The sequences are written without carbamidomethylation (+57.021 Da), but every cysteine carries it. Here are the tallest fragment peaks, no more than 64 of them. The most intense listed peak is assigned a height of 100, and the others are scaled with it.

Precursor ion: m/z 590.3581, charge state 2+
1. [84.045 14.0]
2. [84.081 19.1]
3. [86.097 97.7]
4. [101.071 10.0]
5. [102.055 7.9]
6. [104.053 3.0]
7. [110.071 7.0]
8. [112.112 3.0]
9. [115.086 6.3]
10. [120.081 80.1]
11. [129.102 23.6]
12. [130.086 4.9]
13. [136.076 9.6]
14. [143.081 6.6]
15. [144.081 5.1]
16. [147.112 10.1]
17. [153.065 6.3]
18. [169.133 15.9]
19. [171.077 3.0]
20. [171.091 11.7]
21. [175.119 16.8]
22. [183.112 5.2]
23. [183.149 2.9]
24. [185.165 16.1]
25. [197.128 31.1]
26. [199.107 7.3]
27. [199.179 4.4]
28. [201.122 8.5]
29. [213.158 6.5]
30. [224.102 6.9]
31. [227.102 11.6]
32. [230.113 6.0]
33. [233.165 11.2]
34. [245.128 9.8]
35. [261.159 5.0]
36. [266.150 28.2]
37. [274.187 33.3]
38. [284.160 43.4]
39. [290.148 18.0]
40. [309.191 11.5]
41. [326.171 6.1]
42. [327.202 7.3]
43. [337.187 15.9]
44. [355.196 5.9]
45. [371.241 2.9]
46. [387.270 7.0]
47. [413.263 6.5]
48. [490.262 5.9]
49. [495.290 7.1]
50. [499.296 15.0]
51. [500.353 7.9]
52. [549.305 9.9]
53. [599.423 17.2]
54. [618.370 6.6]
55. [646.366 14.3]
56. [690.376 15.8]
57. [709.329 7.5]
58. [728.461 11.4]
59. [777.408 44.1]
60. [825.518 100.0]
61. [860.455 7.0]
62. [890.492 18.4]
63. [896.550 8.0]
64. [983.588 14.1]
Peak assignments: 175.119 (y_1), 274.187 (y_2), 387.270 (y_3), 500.353 (y_4), 599.423 (y_5), 728.461 (y_6), 825.518 (y_7), 413.263 (y_7^2), 896.550 (y_8), 983.588 (y_9), 197.128 (b_2), 284.160 (b_3), 355.196 (b_4), 266.150 (b_3-18), 337.187 (b_4-18), 112.112 (a_1), 169.133 (a_2), 327.202 (a_4), 185.165 (internal VL-28), 199.107 (internal PE-28), 213.158 (internal VL), 227.102 (internal PE), 326.171 (internal PEV), 84.045 (imm(E-18)), 86.097 (imm(L/I)), 102.055 (imm(E))
ID: [Delta:H(2)C(2)]-LGSAPEVLLVR
Match probability: 85%
PTMs: an acetaldehyde adduct on the N-terminus
Calculated mass: 1178.7023 Da
Explained intensity: 55%
Bonds covered: 9 of 10
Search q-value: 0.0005
From protein: Tripartite motif-containing protein 3 (Trim3, Q9R1R2)
Protein positions: 261-271
Species: Mus musculus
Neutral mass: 1178.702 Da
Residues whose order the peaks leave open: L1-G2

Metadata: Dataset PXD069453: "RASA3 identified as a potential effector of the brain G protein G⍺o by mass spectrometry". The specimen is from Mus musculus. Experimental condition: material: whole brain lysate immunoprecipitate; treatment: anti-Gαo IP, GDP; dose: 100 µM nucleotide; extract: gel plug in-gel tryptic digest. Proteins were proteolysed with trypsin. Acquisition was done on Q Exactive Plus.